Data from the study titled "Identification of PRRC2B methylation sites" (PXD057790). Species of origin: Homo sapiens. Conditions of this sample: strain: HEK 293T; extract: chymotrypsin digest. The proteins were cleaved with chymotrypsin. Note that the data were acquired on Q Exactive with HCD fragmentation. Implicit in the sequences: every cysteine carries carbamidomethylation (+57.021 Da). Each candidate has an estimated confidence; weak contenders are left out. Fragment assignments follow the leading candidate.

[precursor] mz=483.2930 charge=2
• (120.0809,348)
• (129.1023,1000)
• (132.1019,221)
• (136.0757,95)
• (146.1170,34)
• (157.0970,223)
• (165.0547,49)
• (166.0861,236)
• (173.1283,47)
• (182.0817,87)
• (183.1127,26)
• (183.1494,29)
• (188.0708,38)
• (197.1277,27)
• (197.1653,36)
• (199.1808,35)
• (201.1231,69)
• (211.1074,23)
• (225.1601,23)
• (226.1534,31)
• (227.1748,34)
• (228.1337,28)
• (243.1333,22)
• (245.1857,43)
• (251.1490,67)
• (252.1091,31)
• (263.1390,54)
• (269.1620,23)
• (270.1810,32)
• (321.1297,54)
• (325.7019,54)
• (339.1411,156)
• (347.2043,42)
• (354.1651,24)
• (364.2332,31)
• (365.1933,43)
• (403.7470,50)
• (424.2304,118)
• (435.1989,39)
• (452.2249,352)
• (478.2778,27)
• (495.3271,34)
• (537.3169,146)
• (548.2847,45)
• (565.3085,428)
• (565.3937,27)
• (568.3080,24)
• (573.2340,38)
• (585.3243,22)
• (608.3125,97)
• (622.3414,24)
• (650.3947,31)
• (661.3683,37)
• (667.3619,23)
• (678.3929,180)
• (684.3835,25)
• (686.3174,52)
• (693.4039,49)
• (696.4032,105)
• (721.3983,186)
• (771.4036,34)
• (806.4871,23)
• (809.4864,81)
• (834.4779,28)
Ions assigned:
m/z 129.1023: a2
m/z 452.2249: internal ISNH
m/z 157.0970: b2
m/z 132.1019: y1
m/z 721.3983: b7
m/z 678.3929: y6-H2O
m/z 339.1411: internal SNH
m/z 696.4032: y6
m/z 608.3125: b6
m/z 809.4864: y7
m/z 321.1297: internal SNH-H2O
m/z 693.4039: a7
m/z 365.1933: internal NHL
m/z 245.1857: y2
m/z 227.1748: y2-H2O
m/z 495.3271: y4
m/z 270.1810: b3
m/z 364.2332: internal HLI
m/z 834.4779: b8
m/z 478.2778: internal NHLI
m/z 806.4871: a8
Candidate: GVISNHLIL (99%)
Mods: none
Formula: C44H76N12O12
Precursor mass error: +0.9 ppm
Intensity explained: 52%
Bond coverage: 6 of 8
Source protein: Matrin-3 (MATR3, P43243)
Protein's organism: Homo sapiens
Order not shown by the fragments: G1-V2, S4-N5